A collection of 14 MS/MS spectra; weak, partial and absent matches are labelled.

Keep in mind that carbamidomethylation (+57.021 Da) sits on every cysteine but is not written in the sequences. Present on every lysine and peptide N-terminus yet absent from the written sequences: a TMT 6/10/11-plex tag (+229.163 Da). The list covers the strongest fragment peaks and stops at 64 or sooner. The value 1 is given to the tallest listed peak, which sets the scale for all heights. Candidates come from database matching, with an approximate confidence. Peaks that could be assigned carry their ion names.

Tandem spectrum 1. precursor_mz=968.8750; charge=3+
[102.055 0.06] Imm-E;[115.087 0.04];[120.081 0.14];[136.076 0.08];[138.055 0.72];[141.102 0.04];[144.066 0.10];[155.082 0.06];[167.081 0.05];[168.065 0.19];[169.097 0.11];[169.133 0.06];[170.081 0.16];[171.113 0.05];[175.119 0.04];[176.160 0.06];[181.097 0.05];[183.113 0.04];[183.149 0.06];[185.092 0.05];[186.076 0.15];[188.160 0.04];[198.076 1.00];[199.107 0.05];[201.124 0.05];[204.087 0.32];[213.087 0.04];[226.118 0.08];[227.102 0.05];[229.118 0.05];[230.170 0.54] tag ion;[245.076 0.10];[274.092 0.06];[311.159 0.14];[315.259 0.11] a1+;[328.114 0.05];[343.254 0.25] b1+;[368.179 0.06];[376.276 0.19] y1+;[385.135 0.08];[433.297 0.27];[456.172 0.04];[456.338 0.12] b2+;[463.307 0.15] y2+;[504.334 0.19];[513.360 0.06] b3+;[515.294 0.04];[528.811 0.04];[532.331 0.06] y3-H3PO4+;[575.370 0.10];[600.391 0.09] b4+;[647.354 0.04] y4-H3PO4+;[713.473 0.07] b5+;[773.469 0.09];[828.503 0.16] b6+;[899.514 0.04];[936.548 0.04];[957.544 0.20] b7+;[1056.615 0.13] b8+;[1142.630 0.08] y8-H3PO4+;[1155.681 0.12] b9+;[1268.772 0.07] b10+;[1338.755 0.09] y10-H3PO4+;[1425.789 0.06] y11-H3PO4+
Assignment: LLGSLDEVVLLSPVPELRDS[Phospho]SK 0.95
Modifications: phosphorylation on S20; Protein's organism: Homo sapiens; Precursor neutral mass: 2903.603 Da

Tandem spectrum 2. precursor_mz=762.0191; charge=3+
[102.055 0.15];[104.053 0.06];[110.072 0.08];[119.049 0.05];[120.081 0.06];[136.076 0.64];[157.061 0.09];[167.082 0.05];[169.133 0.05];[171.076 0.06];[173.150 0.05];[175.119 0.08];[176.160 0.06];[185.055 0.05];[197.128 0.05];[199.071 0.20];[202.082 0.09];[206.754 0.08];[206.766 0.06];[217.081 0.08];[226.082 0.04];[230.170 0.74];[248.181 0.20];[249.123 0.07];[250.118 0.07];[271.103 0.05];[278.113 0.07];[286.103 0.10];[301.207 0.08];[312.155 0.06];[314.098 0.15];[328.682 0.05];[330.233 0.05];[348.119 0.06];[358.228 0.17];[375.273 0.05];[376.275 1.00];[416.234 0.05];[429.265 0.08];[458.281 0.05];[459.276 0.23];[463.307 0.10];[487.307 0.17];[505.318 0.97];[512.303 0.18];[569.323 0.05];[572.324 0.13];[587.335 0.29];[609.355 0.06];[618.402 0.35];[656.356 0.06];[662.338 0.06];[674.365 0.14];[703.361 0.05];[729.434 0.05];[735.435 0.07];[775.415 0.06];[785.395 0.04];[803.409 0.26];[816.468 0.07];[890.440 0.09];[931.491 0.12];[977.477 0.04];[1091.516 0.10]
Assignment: not identified
Precursor neutral mass: 2283.035 Da

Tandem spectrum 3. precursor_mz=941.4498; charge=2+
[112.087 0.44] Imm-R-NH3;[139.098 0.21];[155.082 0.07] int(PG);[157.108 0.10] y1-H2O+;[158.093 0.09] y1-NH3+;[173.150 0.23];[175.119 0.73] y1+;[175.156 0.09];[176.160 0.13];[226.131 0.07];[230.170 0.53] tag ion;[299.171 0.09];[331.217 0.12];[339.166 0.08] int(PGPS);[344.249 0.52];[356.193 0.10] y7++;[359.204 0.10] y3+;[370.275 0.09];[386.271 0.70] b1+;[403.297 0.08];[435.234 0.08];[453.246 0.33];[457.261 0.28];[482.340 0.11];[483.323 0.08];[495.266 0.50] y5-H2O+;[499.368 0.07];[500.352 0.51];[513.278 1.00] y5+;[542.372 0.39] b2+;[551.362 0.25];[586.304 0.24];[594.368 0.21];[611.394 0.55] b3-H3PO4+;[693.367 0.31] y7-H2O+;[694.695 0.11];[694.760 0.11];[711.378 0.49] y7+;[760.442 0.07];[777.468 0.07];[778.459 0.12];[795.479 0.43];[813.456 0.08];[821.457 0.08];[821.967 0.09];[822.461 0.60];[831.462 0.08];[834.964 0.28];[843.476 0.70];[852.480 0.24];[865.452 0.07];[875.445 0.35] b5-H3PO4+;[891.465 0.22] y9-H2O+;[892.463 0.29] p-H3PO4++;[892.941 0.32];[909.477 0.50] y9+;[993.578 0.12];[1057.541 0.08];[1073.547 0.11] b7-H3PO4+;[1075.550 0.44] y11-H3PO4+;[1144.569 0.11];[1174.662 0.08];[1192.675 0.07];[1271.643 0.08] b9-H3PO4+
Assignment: RRS[Phospho]PS[Phospho]PTPTPGPSR 0.85; alternatively RRS[Phospho]PSPT[Phospho]PTPGPSR 0.05
The peaks do not settle the modification site.
Modifications: phosphorylation on S3 and phosphorylation on S5; Protein's organism: Homo sapiens; Precursor neutral mass: 1880.885 Da

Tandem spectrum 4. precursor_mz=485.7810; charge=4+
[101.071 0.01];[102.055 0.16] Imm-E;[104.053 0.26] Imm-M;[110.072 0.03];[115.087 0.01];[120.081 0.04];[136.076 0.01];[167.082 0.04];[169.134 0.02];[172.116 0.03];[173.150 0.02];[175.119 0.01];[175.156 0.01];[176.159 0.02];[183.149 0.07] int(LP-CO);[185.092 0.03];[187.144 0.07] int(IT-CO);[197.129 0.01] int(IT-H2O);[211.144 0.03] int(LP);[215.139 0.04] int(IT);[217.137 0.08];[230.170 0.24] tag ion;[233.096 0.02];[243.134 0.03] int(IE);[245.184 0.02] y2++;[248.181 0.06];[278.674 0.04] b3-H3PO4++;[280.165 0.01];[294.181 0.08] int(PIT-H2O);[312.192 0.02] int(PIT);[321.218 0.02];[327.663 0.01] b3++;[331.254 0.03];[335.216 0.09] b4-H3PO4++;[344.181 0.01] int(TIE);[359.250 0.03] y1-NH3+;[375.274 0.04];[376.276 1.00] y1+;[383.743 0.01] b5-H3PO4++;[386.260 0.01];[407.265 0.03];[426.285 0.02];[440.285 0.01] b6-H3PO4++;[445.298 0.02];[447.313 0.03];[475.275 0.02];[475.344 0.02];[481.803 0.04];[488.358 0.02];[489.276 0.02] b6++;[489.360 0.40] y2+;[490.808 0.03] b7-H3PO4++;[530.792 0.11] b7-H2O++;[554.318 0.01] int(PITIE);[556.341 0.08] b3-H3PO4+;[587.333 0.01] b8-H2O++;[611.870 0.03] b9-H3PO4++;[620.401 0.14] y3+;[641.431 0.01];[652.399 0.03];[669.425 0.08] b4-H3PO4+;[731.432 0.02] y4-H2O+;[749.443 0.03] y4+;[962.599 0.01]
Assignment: TRS[Phospho]LPITIEMLK 0.60; alternatively T[Phospho]RSLPITIEMLK 0.40
The peaks do not settle the modification site.
Protein's organism: Homo sapiens; Precursor neutral mass: 1939.095 Da

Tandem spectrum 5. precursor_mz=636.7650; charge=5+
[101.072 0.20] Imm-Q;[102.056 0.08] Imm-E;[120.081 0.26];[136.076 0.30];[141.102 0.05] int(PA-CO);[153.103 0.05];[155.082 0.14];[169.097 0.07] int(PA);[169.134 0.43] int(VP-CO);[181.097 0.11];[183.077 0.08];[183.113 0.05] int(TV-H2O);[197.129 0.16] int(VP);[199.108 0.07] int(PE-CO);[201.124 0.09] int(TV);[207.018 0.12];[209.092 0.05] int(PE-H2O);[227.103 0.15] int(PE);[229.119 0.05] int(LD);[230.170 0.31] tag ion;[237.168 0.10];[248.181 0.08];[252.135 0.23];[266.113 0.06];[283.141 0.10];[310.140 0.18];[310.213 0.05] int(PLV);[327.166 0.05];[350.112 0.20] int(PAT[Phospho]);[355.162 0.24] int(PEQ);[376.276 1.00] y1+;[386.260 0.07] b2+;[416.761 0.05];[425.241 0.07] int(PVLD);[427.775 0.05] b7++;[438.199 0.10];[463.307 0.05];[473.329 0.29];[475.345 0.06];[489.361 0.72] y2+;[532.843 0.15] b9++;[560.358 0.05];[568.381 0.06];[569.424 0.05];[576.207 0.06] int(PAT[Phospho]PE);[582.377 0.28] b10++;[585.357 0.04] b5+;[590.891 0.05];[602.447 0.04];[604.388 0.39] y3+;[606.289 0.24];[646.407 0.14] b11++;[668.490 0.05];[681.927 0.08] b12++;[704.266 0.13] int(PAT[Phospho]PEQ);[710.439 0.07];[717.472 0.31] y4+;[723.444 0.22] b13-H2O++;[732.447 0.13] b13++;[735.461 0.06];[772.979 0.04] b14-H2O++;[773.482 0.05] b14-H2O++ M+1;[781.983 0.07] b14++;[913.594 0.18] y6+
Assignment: GVAGALRPLVQATVPAT[Phospho]PEQPVLDLK as its M+1 isotope 0.80; alternatively GVAGALRPLVQAT[Phospho]VPATPEQPVLDLK as its M+1 isotope 0.15
The peaks do not settle the modification site.
Precursor neutral mass: 3178.789 Da (M+1 peak)

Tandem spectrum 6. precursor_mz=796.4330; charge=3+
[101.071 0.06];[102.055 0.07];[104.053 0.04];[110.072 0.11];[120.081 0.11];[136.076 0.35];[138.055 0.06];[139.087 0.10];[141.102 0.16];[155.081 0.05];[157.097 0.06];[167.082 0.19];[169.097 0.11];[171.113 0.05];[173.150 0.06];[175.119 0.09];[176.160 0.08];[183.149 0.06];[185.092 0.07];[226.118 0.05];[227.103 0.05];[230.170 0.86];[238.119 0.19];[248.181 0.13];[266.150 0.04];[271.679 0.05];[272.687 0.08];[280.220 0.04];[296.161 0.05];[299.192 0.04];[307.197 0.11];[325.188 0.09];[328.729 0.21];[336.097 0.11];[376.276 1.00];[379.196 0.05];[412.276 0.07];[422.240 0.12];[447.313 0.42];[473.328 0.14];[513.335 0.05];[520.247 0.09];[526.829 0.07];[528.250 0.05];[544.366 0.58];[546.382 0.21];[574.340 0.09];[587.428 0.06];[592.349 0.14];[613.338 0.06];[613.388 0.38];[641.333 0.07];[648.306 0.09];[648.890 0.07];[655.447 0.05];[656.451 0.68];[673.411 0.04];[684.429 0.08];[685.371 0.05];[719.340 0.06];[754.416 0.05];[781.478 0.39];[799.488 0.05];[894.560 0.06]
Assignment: unassigned
Precursor neutral mass: 2386.277 Da

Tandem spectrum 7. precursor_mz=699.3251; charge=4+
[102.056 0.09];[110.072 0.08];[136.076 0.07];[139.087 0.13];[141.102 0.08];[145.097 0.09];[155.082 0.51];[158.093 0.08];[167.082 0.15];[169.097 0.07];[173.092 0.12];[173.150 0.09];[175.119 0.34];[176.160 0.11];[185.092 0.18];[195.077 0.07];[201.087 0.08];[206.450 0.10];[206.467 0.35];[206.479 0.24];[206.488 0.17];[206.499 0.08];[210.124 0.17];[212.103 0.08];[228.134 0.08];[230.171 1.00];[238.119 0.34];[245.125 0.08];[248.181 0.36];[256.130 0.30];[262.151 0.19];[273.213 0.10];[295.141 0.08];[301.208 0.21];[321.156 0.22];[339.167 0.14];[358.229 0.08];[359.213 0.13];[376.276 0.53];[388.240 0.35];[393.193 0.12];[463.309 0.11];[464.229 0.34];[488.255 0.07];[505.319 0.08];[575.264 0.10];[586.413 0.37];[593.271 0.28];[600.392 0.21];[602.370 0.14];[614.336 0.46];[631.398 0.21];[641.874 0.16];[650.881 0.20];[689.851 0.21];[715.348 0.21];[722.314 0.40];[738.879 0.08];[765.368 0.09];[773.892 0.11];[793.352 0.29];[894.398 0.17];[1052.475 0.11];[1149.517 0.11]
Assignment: no reliable match
Precursor neutral mass: 2793.271 Da

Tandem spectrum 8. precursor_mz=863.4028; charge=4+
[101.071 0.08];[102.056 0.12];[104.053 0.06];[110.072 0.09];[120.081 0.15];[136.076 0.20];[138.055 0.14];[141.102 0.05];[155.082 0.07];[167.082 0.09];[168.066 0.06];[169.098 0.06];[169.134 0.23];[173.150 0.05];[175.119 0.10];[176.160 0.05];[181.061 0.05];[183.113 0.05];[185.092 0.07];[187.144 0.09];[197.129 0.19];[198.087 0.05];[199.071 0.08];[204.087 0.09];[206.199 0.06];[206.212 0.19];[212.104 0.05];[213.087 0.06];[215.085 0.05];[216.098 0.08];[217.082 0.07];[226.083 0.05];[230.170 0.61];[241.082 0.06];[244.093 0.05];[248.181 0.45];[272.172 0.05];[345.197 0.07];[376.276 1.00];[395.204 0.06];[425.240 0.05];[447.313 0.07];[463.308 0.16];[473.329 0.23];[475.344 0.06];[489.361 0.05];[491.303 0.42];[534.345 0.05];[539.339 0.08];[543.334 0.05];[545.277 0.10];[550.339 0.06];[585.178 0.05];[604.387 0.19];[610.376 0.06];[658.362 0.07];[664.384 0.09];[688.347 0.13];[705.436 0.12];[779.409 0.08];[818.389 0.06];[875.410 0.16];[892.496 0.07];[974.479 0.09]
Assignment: no peptide assigned
Precursor neutral mass: 3449.582 Da

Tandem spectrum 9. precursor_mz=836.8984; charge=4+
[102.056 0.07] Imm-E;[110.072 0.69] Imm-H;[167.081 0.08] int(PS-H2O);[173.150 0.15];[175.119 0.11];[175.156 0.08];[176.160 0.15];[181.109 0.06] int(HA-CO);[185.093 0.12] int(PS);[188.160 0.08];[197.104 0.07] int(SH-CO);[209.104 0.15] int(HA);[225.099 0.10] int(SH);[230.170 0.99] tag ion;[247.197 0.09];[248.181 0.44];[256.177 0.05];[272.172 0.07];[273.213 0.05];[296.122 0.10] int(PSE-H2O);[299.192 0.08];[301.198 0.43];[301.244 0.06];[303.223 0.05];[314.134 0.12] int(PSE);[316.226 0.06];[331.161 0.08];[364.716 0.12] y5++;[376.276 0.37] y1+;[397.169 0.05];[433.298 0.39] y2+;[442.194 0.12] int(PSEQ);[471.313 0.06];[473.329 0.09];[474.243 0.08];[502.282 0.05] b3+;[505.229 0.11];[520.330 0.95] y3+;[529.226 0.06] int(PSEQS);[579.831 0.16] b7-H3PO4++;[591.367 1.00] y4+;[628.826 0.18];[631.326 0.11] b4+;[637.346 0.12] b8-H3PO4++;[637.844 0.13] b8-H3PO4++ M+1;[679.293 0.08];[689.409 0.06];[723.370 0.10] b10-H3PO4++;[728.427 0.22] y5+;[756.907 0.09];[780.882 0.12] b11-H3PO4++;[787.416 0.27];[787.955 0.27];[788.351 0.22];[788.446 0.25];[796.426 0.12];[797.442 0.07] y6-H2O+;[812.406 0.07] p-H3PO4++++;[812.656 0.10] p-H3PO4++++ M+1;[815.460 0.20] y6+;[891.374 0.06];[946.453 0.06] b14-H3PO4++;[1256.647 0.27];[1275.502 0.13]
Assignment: GNTES[Phospho]KTDGDDTETVPSEQSHASGK 0.65; alternatively GNTESKT[Phospho]DGDDTETVPSEQSHASGK 0.35
The peaks do not settle the modification site.
Protein's organism: Homo sapiens; Precursor neutral mass: 3343.564 Da

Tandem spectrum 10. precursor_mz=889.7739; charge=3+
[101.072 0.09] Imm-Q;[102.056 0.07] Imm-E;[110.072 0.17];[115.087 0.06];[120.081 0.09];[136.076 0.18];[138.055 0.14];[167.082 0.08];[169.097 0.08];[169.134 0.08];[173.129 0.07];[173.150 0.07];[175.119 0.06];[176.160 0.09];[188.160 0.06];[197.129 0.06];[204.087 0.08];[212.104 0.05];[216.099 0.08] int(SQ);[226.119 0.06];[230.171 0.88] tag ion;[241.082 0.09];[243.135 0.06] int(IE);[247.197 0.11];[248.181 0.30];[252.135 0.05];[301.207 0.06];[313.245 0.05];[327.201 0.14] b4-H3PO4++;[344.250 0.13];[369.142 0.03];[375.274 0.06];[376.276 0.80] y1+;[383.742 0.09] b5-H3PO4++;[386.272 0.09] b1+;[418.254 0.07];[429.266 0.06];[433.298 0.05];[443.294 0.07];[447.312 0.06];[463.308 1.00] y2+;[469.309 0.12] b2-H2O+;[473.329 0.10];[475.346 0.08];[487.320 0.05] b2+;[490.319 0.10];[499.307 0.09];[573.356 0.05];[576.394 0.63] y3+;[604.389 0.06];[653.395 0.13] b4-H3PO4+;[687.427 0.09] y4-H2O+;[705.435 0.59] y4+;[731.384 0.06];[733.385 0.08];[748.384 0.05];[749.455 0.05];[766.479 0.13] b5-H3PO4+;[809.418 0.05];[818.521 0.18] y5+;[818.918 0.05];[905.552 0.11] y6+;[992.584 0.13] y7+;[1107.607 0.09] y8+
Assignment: RTPS[Phospho]LSS[Phospho]LNSQDSSIEISK 0.25; alternatively RTPS[Phospho]LS[Phospho]SLNSQDSSIEISK 0.25; alternatively RTPS[Phospho]LSSLNS[Phospho]QDSSIEISK 0.20; alternatively RT[Phospho]PSLSS[Phospho]LNSQDSSIEISK 0.10
The peaks do not settle the modification site.
Precursor neutral mass: 2666.300 Da

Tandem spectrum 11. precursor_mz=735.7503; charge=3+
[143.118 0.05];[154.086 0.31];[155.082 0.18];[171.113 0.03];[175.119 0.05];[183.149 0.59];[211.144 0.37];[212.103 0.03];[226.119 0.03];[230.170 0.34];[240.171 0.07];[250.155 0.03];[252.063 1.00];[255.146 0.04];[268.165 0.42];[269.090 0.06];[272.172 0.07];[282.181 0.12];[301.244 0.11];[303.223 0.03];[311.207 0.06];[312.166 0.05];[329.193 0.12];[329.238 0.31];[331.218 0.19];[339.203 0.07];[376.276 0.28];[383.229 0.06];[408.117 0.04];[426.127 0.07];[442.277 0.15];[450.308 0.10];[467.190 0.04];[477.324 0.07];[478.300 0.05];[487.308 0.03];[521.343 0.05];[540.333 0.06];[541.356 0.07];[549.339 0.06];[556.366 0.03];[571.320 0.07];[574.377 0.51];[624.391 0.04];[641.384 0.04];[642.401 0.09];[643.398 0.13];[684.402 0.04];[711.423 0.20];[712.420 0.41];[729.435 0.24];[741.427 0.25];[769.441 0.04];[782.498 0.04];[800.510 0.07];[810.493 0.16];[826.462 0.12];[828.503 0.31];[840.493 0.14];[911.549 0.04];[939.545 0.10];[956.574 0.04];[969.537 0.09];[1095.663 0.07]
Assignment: unidentified
Precursor neutral mass: 2204.229 Da

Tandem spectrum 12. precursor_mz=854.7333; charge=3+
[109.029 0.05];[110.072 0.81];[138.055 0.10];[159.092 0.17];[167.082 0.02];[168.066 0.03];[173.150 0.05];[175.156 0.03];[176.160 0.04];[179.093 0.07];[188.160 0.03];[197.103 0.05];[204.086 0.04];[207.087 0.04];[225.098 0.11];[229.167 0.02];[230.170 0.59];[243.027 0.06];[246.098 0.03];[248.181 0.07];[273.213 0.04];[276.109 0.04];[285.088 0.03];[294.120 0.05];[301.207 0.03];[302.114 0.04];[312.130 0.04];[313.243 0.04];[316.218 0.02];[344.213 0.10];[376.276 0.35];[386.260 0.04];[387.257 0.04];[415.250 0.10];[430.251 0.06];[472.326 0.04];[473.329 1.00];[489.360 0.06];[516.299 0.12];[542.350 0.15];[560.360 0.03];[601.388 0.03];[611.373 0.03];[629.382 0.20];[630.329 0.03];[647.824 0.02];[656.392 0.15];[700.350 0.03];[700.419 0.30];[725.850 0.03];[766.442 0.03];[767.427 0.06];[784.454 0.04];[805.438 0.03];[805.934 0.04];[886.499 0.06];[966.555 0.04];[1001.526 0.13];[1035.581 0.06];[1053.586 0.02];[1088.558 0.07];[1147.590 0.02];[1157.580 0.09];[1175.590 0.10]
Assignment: no reliable match
Precursor neutral mass: 2561.178 Da

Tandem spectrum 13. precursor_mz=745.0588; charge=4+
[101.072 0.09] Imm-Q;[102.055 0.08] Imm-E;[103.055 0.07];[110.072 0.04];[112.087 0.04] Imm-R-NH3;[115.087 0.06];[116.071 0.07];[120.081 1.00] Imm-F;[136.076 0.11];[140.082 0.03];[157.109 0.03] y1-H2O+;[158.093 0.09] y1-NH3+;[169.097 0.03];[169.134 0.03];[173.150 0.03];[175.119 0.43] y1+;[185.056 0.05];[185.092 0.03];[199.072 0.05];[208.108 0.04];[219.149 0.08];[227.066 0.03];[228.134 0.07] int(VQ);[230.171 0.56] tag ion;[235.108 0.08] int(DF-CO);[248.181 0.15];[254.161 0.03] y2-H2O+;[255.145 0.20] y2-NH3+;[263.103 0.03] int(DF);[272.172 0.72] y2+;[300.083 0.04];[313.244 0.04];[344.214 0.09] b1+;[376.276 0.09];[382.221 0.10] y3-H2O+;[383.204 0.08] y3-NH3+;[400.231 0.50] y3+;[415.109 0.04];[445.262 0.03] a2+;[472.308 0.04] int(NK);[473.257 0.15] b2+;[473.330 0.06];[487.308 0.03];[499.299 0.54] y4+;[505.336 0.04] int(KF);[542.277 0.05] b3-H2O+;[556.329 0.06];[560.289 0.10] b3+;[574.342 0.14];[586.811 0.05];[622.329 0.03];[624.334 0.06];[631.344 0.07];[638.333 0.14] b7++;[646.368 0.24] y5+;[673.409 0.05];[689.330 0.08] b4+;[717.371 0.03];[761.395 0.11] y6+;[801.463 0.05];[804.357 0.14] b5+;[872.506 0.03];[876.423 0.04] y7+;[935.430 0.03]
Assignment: NESEDNKFS[Phospho]DDS[Phospho]DDDFVQPR 0.99
Modifications: phosphorylation on S9 and phosphorylation on S12; Protein's organism: Homo sapiens; Precursor neutral mass: 2976.206 Da

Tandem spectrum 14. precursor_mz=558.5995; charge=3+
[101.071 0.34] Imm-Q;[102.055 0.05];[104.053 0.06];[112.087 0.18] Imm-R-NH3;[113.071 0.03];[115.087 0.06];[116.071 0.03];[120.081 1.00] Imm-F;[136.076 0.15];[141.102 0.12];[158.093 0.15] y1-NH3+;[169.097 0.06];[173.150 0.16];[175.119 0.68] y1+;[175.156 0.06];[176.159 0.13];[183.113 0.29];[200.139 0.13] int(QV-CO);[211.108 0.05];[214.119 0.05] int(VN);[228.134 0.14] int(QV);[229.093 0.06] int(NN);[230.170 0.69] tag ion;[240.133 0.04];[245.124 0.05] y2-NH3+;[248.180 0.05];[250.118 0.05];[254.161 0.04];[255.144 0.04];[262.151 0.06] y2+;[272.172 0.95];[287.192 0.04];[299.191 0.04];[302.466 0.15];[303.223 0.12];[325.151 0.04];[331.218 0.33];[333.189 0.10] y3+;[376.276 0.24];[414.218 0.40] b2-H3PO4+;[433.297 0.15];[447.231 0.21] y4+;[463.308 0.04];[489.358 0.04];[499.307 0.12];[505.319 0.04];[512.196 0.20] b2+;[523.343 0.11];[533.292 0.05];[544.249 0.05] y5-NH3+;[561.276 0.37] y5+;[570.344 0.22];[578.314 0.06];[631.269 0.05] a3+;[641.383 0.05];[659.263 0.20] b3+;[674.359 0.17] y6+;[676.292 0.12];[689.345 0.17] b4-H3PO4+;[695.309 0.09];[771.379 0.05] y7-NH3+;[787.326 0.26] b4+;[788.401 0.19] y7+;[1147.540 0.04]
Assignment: S[Phospho]DFQVNLNNASR 0.99
Modifications: phosphorylation on S1; Protein's organism: Homo sapiens; Precursor neutral mass: 1672.777 Da

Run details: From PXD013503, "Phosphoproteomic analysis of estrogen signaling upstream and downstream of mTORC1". Derived from Homo sapiens. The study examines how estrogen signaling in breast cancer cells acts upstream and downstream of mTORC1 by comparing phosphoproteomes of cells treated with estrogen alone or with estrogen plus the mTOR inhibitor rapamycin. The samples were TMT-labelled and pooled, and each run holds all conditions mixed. What were the spectra measured on? Q Exactive.